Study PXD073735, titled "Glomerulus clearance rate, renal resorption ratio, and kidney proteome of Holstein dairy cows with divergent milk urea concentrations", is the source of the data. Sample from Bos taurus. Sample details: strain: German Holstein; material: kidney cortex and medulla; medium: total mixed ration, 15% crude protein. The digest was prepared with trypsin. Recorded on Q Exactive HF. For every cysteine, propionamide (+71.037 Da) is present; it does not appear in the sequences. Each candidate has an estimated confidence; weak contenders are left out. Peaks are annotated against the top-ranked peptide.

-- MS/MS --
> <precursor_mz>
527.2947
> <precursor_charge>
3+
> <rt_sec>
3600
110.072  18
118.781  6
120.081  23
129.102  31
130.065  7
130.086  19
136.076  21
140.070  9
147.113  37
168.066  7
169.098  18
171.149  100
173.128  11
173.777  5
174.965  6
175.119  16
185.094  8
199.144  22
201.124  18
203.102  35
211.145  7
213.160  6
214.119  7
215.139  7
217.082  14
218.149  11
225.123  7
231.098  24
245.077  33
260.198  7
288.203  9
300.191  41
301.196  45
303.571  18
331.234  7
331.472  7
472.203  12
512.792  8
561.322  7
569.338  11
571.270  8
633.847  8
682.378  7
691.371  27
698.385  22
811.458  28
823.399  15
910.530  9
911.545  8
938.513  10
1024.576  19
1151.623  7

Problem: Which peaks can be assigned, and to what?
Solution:
y1 147.113
y2 218.149
y3 331.234
y5 561.322
y6 698.385
y7 811.458
y8 910.530
y9 1024.576
y9 2+ 512.792
y10 2+ 569.338
y11 2+ 633.847
y12 2+ 691.371
b2 199.144
y1-H2O 129.102
y1-NH3 130.086
y2-NH3 201.124
a2 171.149
internal TE-CO 203.102
internal VL 213.160
internal NV 214.119
internal DE-CO 217.082
internal TE 231.098
internal DE 245.077
internal DELN 472.203
immonium H 110.072

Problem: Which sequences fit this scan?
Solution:
1. VVDELNVLHTELAK (very high)

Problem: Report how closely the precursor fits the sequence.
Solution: m/z (calc) = 527.2945; error = +0.3 ppm.

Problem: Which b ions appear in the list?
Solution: b2.